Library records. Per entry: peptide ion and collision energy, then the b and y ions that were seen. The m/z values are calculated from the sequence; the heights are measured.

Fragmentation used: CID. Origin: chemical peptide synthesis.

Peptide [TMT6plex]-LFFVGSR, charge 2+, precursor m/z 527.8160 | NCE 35
175.119 190 y1
262.151 30 y2
319.172 70 y3
343.254 460 b1
418.241 140 y4
490.323 330 b2
565.309 260 y5
637.391 739 b3
712.378 999 y6
736.460 809 b4
793.481 400 b5
880.513 370 b6

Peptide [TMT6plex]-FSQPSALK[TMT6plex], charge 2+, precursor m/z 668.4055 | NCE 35
376.276 180 y1
377.239 250 b1
436.774 30 y6(2+)
464.271 180 b2
489.360 120 y2
560.397 80 y3
592.329 649 b3
647.429 60 y4
689.382 10 b4
744.482 999 y5
776.414 40 b5
847.451 90 b6
872.540 50 y6
959.572 280 y7
960.535 280 b7

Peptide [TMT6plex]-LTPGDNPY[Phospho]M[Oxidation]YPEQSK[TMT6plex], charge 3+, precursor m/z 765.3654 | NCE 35
343.254 40 b1
376.276 310 y1
409.234 460 y5(2+)
444.302 120 b2
463.308 220 y2
490.766 190 y6(2+)
541.355 20 b3
564.284 110 y7(2+)
591.366 160 y3
598.376 40 b4
685.799 40 y8(2+)
713.403 130 b5
720.409 110 y4
734.325 999 y9(2+)
791.347 60 y10(2+)
817.462 559 y5
827.446 420 b6
848.860 40 y11(2+)
877.371 20 y12(2+)
924.499 20 b7
925.897 60 y13(2+)
976.421 20 y14(2+)
980.525 140 y6
1127.560 30 y7
1167.528 80 b8
1314.564 110 b9
1370.590 10 y8
1477.627 240 b10

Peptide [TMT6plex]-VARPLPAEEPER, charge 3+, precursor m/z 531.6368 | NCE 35
175.119 130 y1
278.692 90 b3(2+)
329.239 40 b1
383.760 70 b5(2+)
400.276 30 b2
401.214 370 y3
414.198 90 y7(2+)
432.287 20 b6(2+)
467.805 60 b7(2+)
556.377 30 b3
597.317 999 y10(2+)
645.374 60 b10(2+)
653.430 10 b4
659.299 50 y5
709.896 480 b11(2+)
730.337 40 y6
766.514 20 b5
827.389 180 y7
1037.526 60 y9
1192.689 10 b9
1193.627 10 y10

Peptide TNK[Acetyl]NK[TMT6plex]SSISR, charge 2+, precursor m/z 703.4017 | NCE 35
216.098 10 b2
262.151 110 y2
375.235 140 y3
386.203 160 b3
429.256 90 b5(2+)
453.782 150 y6(2+)
462.267 240 y4
472.772 140 b6(2+)
500.246 80 b4
510.804 180 y7(2+)
516.288 210 b7(2+)
549.299 450 y5
572.830 160 b8(2+)
595.856 999 y8(2+)
616.346 130 b9(2+)
652.878 779 y9(2+)
857.504 470 b5
906.557 170 y6
944.536 260 b6
1020.600 270 y7
1031.568 210 b7
1144.652 539 b8
1190.705 110 y8
1231.684 589 b9

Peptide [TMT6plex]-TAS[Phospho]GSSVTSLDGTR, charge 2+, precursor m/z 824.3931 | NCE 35
331.218 120 b1
333.188 999 y3
375.193 80 y7(2+)
402.255 120 b2
448.215 80 y4
561.299 60 y5
569.253 30 b3
626.275 20 b4
648.331 140 y6
659.288 10 y13(2+)
713.307 50 b5
749.379 280 y7
800.339 90 b6
848.447 100 y8
899.407 90 b7
935.479 160 y9
1000.455 20 b8
1022.511 60 y10
1079.533 799 y11
1200.571 60 b10
1246.531 70 y12
1315.598 400 b11
1317.568 30 y13
1473.667 60 b13

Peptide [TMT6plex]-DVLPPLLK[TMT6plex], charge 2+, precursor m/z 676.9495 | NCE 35
345.197 150 b1
376.276 90 y1
398.778 50 y5(2+)
444.266 310 b2
489.360 70 y2
557.350 779 b3
602.444 30 y3
654.402 40 b4
699.497 90 y4
796.549 999 y5
864.539 30 b6
909.633 130 y6
977.623 40 b7
1008.702 50 y7

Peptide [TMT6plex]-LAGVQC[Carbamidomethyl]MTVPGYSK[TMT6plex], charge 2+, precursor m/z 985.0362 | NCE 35
343.254 50 b1
376.276 150 y1
414.291 80 b2
463.308 60 y2
471.313 50 b3
556.305 40 y8(2+)
570.381 80 b4
626.371 40 y3
636.320 10 y9(2+)
683.393 40 y4
698.440 90 b5
700.349 40 y10(2+)
778.394 20 y12(2+)
780.445 999 y5
813.913 60 y13(2+)
858.471 90 b6
879.514 90 y6
989.511 20 b7
1090.559 190 b8
1111.602 40 y8
1189.627 280 b9
1271.633 70 y9
1343.701 20 b11
1399.691 90 y10
1498.760 20 y11
1506.765 20 b12
1555.781 40 y12
1593.797 60 b13
1626.818 30 y13

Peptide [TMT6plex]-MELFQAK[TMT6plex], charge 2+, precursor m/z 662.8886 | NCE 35
361.211 300 b1
376.276 430 y1
447.313 529 y2
490.253 999 b2
575.371 609 y3
603.337 649 b3
722.440 849 y4
750.406 440 b4
835.524 709 y5
878.464 470 b5
949.501 310 b6
964.567 500 y6

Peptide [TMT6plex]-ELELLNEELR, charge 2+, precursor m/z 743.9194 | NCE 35
288.203 220 y2
359.213 519 b1
417.246 270 y3
472.297 300 b2
546.288 100 y4
564.817 20 y9(2+)
601.339 999 b3
660.331 210 y5
714.424 809 b4
773.415 270 y6
827.508 729 b5
886.499 789 y7
941.551 350 b6
1015.542 400 y8
1070.593 450 b7
1128.626 639 y9
1199.636 759 b8
1312.720 290 b9

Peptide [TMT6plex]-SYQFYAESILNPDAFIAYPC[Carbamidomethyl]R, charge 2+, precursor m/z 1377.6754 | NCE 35
432.202 90 y3
480.266 50 b2
595.266 80 y4
608.324 220 b3
666.303 120 y5
755.393 260 b4
779.387 80 y6
918.456 400 b5
926.455 110 y7
989.493 310 b6
997.492 999 y8
1074.017 20 y18(2+)
1112.519 60 y9
1118.536 559 b7
1205.568 350 b8
1209.572 929 y10
1318.652 180 b9
1323.615 460 y11
1431.736 370 b10
1436.699 440 y12
1545.779 599 b11
1549.783 140 y13
1636.815 350 y14
1642.831 30 b12
1757.858 240 b13
1765.858 160 y15
1828.896 40 b14
1836.895 240 y16
1975.964 40 b15
1999.958 120 y17

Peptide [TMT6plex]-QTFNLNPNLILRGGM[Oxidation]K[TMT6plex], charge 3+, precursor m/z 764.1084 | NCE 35
358.229 377 b1
376.276 229 y1
453.773 16 y6(2+)
459.276 262 b2
510.315 16 y7(2+)
523.311 65 y2
566.857 16 y8(2+)
580.333 65 y3
606.345 180 b3
623.879 33 y9(2+)
637.354 279 y4
672.405 279 y10(2+)
720.388 410 b4
729.427 229 y11(2+)
785.969 115 y12(2+)
793.455 33 y5
827.486 491 b12(2+)
833.472 328 b5
842.990 164 y13(2+)
855.996 49 b13(2+)
884.507 540 b14(2+)
906.539 82 y6
916.524 311 y14(2+)
947.515 786 b6
958.025 131 b15(2+)
967.048 999 y15(2+)
1019.623 65 y7
1044.568 33 b7
1158.610 65 b8
1271.695 82 b9
1343.803 33 y10
1384.779 65 b10
1497.863 16 b11